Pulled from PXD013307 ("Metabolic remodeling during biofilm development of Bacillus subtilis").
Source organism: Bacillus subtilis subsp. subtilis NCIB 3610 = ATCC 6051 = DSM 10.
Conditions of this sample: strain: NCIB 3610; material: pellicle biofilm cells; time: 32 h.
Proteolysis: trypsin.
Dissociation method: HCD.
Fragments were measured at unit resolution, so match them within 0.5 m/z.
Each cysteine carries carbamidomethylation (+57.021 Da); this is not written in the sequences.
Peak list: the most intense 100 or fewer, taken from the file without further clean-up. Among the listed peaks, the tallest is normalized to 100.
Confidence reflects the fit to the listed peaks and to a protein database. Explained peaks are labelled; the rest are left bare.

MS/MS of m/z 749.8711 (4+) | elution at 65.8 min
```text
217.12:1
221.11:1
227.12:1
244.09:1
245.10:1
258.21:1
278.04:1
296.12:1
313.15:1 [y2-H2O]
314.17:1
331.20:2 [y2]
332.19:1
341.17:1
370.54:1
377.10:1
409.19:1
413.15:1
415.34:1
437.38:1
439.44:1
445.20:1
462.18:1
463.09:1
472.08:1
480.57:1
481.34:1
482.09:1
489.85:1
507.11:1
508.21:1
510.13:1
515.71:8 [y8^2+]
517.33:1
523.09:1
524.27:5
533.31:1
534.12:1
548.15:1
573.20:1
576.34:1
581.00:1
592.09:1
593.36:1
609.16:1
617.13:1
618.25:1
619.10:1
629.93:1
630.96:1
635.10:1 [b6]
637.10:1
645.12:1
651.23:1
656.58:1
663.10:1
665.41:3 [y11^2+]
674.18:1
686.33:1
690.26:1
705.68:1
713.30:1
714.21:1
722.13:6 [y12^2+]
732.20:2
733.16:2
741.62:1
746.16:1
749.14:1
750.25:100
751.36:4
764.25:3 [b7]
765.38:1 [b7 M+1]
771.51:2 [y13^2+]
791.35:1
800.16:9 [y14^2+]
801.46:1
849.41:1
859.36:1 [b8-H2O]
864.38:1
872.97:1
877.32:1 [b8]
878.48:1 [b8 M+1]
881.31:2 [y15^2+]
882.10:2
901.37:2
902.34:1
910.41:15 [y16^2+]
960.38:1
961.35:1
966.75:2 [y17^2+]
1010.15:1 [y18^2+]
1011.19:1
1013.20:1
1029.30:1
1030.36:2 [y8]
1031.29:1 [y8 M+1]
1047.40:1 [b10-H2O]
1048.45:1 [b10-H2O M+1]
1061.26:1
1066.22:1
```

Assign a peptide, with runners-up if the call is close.
* TPSFSDELTSLGYGVLAIDHWGFGDRR - very strong, 99%